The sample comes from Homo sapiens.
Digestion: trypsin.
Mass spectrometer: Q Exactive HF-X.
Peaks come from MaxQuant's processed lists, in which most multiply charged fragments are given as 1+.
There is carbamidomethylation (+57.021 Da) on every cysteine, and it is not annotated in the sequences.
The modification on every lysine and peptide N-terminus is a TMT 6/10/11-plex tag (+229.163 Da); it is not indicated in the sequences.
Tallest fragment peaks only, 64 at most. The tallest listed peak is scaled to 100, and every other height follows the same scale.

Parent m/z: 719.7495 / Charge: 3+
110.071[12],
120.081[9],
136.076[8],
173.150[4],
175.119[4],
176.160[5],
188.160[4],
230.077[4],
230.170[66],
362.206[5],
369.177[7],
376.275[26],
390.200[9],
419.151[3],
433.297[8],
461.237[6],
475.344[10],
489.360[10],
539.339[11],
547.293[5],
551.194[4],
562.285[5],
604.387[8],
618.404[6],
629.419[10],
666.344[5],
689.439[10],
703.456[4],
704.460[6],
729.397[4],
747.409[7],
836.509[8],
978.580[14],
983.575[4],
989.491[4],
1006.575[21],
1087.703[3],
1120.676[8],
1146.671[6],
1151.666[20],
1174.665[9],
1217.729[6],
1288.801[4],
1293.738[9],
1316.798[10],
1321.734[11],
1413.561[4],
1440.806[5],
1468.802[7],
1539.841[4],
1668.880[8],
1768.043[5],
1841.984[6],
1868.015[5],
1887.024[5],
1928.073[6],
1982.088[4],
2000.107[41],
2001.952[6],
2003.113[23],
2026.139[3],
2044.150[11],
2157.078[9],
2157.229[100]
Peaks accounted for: 489.360 (y2 +KL) | 618.404 (y3 +E) | 689.439 (y4 +A) | 836.509 (y5 +F) | 983.575 (y6 +F) | 1151.666 (y8 +PA) | 1768.043 (y12) | 390.200 (b1 +C) | 461.237 (b2 +A) | 562.285 (b3 +T) | 1006.575 (b5 +SK) | 1174.665 (b7 +PA) | 1321.734 (b8 +F) | 1468.802 (b9 +F) | 1539.841 (b10 +A) | 1668.880 (b11 +E) | 2026.139 (b12 +K) | 362.206 (a1) | 978.580 (a5) | 1146.671 (a7) | 1293.738 (a8) | 1440.806 (a9) | 2157.229 (p) | 120.081 (imm(F)) | 230.170 (whole tag)
Sequences that fit:
* CATSKPAFFAEKL 99%
Formula: C91[13C]12H164N19[15N]3O25S
Calculated mass: 2156.2272 Da
Precursor error: -0.3 ppm
Bond coverage: 10 of 12
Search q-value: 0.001
From protein: Annexin A1 (ANXA1, P04083)
Protein's organism: Homo sapiens
Observed mass: 2156.227 Da
Specificity: one end was not made by the enzyme
Order taken from the database: S4-K5, P6-A7